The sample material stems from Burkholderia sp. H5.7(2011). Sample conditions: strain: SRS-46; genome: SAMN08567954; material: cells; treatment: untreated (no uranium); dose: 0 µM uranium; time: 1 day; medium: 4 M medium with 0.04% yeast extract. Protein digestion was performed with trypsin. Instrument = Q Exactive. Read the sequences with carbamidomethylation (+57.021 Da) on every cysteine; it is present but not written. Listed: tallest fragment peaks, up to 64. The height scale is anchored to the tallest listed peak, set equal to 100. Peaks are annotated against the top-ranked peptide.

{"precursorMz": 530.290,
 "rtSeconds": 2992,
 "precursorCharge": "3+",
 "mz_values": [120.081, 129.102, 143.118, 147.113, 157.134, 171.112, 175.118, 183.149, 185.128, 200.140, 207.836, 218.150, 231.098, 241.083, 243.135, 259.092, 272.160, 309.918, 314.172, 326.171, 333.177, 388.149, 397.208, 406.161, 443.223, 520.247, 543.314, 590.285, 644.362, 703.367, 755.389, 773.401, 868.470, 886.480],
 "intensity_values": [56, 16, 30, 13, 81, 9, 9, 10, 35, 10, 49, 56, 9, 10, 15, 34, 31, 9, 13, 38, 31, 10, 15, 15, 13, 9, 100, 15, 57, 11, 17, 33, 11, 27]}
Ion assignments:
ion	m/z
y1 +K	147.11
y2 +A	218.15
y3 +D	333.18
y5 +PI	543.31
y5^2+	272.16
y6 +T	644.36
y7 +E	773.40
y8 +L	886.48
b2 +AL	185.13
b3 +E	314.17
b5 +EF	590.29
b6 +L	703.37
y1-18	129.10
y2-18	200.14
y7-18	755.39
y8-18	868.47
a2	157.13
internal ET	231.10
internal EE-18	241.08
internal LE	243.14
internal EE	259.09
internal PID	326.17
internal EEF-18	388.15
internal PIDA	397.21
internal EEF	406.16
imm(F)	120.08
Peptide candidates:
  ALEEFLLETPIDAK: low, 50%
  ALEEFLLETPLDAK: low, 50%
Measured neutral mass: 1587.848 Da